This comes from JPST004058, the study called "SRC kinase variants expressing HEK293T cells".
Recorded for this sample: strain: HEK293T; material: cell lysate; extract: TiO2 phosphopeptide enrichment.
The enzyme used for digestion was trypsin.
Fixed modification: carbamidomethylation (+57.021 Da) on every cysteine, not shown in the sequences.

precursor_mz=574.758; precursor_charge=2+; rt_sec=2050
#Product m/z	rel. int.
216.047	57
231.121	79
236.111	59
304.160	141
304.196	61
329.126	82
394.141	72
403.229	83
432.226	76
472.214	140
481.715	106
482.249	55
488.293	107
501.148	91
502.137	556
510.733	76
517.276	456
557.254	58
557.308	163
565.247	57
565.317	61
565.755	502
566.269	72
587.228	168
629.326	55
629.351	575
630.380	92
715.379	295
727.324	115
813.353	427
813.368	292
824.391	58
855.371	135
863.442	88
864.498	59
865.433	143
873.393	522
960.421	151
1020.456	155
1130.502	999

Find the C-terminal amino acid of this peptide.
It is arginine (R).

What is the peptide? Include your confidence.
* QFY(ph)INVER, 99%

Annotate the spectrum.
y2 (304.160); y3 (403.229); b3-H2O (501.148); b3-NH3 (502.137); y7²⁺ (510.733); y4 (517.276); precursor-H2O²⁺ (565.755); y6-H2O (855.371); y6 (873.393); y7 (1020.456)

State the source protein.
Eukaryotic initiation factor 4A-I (EIF4A1, P60842), residues 248 to 255; the same sequence is also encoded elsewhere (other genes: 1).

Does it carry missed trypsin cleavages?
It has none.

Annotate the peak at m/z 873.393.
m/z 873.393: y6, the last 6 residues (YINVER), charge 1+.

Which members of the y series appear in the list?
y2, y3, y4, y6 and y7.